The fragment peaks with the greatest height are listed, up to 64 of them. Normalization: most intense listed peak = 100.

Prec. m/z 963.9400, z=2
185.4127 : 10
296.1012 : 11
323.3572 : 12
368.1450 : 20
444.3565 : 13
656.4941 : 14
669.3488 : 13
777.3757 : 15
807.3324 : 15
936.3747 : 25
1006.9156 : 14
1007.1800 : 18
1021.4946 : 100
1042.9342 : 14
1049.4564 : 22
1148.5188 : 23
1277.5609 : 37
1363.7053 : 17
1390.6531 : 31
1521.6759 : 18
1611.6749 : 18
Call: HDEDPVNELVELMTQSA
P(correct): 0.90
Mods: none; Elemental formula: C80H127N21O32S; Intensity explained: 37%; Source protein: Vesicular-fusion protein SEC18 (SEC18, P18759); Residues: 742-758
Ions assigned: 1277.56: b_11, 1390.65: b_12, 936.37: b_8, 1148.52: b_10, 1049.46: b_9, 1521.68: b_13, 807.33: b_7

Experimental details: Origin (species): Saccharomyces cerevisiae. Sample details: material: affinity pull-down eluate. The peptides come from proteins digested with trypsin. Instrument of acquisition: Orbitrap Fusion Lumos. Fragments with a clear isotope pattern were recalculated as singly charged ions.